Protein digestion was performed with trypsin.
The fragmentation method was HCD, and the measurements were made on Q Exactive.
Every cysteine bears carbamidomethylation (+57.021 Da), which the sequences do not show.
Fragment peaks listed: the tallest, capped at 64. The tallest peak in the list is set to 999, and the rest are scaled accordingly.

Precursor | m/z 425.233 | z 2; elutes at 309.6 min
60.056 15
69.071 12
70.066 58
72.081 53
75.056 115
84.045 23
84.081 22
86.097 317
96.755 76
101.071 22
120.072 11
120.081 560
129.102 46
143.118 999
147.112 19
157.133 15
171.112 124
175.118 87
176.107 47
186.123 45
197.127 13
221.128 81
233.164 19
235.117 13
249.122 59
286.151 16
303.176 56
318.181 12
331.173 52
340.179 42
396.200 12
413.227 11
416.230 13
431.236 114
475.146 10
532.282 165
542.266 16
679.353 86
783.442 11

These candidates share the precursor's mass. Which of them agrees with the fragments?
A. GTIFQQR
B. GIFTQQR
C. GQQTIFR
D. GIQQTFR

B, sequence GIFTQQR. How many b and y ions does each candidate match? 3 for A, 8 for B, 1 for C and 4 for D.

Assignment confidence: very strong, 99%
Fragment ions: y1 at 175.118; y2 at 303.176; y3 at 431.236; y4 at 532.282; y5 at 679.353; y5++ at 340.179; b2 at 171.112; b3 at 318.181; y2-NH3 at 286.151; y3-H2O at 413.227; y5-H2O++ at 331.173; a2 at 143.118; parent-H2O++ at 416.230; int(FT-CO) at 221.128; int(FT) at 249.122; imm(Q-NH3) at 84.045; imm(L/I) at 86.097; imm(Q) at 101.071; imm(F) at 120.081